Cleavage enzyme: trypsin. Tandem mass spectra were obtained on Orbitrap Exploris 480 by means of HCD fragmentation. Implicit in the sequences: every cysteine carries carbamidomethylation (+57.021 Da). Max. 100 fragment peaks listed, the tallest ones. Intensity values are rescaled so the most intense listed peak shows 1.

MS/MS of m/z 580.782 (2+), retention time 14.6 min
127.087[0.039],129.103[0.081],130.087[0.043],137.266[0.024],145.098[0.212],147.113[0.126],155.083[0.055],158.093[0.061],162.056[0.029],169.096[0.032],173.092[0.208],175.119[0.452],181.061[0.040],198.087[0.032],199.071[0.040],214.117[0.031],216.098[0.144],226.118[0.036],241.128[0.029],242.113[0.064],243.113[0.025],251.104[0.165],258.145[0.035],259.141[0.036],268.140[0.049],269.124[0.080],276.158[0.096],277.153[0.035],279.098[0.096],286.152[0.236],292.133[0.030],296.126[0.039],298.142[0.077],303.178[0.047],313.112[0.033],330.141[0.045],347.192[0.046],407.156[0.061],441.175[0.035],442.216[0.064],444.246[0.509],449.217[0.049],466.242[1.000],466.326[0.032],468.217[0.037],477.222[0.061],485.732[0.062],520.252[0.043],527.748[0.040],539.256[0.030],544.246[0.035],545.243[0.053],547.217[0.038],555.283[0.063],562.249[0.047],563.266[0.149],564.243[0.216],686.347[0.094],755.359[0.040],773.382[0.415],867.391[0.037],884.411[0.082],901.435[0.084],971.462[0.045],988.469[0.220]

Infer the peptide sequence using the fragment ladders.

In neutral form, the 2+ precursor at m/z 580.782 has a mass of 1159.549 Da.

y ladder, read from the C-terminal end, beginning with water plus a proton (19.018):
y1 147.113: +128.095 = K
y2 276.158: +129.045 = E
y3 347.192: +71.034 = A
y4 444.246: +97.054 = P
y6 686.347: +242.101 = a gap that could be N + Q
y7 773.382: +87.035 = S
y8 901.435: +128.053 = Q
y9 988.469: +87.034 = S
From: last y ion; to: whole peptide (MH+); difference: 172.09 = a gap that could be A + T

What the steps support is [172.09 Da]SQS[242.101 Da]PAEK; they leave the rest open.

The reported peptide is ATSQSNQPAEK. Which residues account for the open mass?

Gap 172.09 -> AT (172.085)
Gap 242.101 -> NQ (242.102)
The peptide's calculated mass is 1159.547 Da.

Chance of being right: 99%
Fragment assignments: y1-H2O 129.103; y1-NH3 130.087; a2 145.098; y1 147.113; b2-H2O 155.083; b2 173.092; b3-H2O 242.113; y2-H2O 258.145; y2 276.158; PAE internal 298.142; QSN internal 330.141; y3 347.192; y8-H2O^2 442.216; y4 444.246; y9-H2O^2 485.732; y5-NH3 555.283; y6 686.347; y7 773.382; b9-H2O 867.391; y8-NH3 884.411; y8 901.435; y9 988.469